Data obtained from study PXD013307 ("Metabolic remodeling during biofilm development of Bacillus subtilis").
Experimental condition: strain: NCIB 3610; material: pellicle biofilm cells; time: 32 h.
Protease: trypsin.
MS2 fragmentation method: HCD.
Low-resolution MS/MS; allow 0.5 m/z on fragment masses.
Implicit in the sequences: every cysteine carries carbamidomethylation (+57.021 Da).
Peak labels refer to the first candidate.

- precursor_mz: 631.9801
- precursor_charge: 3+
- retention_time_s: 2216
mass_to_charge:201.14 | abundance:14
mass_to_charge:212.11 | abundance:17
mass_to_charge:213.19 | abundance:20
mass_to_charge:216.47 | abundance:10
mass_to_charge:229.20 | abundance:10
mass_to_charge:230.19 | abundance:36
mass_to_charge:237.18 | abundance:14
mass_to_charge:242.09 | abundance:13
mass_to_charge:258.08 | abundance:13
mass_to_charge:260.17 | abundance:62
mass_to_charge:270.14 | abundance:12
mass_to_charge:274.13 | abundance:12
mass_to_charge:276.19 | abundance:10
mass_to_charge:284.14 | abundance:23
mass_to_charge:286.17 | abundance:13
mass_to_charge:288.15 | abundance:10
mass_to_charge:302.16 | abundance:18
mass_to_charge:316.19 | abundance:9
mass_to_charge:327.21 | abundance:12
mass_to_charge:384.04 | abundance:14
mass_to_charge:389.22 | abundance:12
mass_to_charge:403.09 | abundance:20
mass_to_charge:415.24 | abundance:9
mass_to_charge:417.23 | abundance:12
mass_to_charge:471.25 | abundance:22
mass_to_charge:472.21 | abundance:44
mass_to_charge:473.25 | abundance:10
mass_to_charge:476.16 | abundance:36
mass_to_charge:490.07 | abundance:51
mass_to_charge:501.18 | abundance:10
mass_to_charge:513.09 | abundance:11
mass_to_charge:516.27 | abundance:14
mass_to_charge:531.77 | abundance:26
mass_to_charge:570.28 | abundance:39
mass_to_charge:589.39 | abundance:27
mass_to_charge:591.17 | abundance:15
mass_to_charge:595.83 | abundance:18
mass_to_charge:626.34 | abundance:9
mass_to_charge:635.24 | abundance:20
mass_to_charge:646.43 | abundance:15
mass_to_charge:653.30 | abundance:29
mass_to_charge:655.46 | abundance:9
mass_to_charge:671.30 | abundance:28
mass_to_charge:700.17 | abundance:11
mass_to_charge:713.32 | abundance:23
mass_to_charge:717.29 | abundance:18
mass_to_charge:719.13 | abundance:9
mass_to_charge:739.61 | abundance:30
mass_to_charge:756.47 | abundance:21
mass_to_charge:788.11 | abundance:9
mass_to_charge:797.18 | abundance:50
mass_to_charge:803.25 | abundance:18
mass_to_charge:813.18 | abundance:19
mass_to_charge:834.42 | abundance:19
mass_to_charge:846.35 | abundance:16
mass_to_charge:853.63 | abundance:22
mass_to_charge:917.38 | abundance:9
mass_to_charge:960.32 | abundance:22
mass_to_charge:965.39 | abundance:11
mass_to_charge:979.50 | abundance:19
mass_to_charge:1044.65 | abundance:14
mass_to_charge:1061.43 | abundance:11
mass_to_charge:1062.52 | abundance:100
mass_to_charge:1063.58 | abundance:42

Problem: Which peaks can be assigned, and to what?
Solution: y2 +IK 260.17 | y4 +PD 472.21 | y5 +Y 635.24 | y9 965.39 | y10 +P 1062.52 | y11²⁺ +K 595.83 | y12²⁺ +T 646.43 | y13²⁺ +W 739.61 | y14²⁺ +D 797.18 | y15²⁺ +I 853.63 | b3 +TSI 302.16 | b4 +D 417.23 | b3-H2O 284.14 | a3 274.13 | y10²⁺ or y14³⁺ 531.77 | y4 13C 473.25 | y10 13C 1063.58

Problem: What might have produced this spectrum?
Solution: TSIDWTKPSGGEYPDIK
Confidence: 99%

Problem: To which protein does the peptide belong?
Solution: Putative L,D-transpeptidase YciB (yciB, C0SP99), residues 48 to 64.

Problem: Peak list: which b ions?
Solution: b3 and b4.

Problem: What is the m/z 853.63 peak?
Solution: m/z: 853.63 | Ion: y15²⁺ | Description: the last 15 residues (IDWTKPSGGEYPDIK), charge 2+

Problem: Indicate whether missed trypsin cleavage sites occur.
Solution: Zero missed sites.